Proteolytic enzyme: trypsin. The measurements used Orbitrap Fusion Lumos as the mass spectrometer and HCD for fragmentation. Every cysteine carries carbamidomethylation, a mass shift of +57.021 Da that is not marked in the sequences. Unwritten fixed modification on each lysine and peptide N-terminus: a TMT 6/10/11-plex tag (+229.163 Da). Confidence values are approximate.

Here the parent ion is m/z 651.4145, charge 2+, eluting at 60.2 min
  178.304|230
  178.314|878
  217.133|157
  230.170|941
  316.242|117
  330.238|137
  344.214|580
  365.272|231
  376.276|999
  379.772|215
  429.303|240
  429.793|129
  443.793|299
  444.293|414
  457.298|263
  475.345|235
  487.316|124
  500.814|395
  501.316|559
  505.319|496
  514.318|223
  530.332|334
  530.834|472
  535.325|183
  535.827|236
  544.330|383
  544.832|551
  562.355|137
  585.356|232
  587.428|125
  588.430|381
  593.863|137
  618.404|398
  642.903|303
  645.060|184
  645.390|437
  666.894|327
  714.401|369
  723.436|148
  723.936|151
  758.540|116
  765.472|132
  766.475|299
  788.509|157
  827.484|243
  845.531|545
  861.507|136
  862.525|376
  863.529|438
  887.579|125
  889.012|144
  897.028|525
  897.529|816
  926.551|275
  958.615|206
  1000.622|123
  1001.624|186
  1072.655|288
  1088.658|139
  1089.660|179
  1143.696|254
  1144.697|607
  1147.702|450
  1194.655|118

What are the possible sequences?
NIGAELVK [0.99]

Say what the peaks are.
y1 = 376.276 | y2 = 475.345 | y3 = 588.430 | y5 = 788.509 | y6 = 845.531 | y7 = 958.615 | b1 = 344.214 | b2 = 457.298 | b3 = 514.318 | b4 = 585.356 | b5 = 714.401 | b6 = 827.484 | b7 = 926.551 | a2 = 429.303 | prec-NH3^2 = 642.903 | intact tag = 230.170
Further peaks fit a co-eluting peptide: KAVENSPFLEK, charge 3, m/z 650.40; its peaks: y2 = 505.319 | y3 = 618.404 | y4 = 765.472 | y5 = 862.525 | b5 = 1000.622